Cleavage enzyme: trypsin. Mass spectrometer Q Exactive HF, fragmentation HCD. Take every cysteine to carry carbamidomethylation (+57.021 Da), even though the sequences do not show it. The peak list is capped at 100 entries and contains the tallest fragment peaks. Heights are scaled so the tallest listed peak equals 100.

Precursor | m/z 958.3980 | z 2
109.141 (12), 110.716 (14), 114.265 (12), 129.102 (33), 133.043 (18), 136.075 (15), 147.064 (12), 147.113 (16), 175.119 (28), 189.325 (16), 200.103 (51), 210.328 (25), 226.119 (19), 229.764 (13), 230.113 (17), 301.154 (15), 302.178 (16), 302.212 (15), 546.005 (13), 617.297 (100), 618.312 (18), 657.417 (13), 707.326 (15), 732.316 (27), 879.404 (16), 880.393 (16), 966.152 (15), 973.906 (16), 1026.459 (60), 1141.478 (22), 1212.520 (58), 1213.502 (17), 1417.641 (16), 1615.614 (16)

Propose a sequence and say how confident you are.
AQTGACDADFFDAQNER
Estimated probability: 0.99
Next best: none close

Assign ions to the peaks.
133.043 (immonium C(cam)), 175.119 (y1), 200.103 (b2), 230.113 (int. QT), 301.154 (b3), 617.297 (y5), 732.316 (y6), 879.404 (y7), 1026.459 (y8), 1141.478 (y9), 1212.520 (y10), 1615.614 (y14)

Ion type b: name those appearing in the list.
b2 and b3.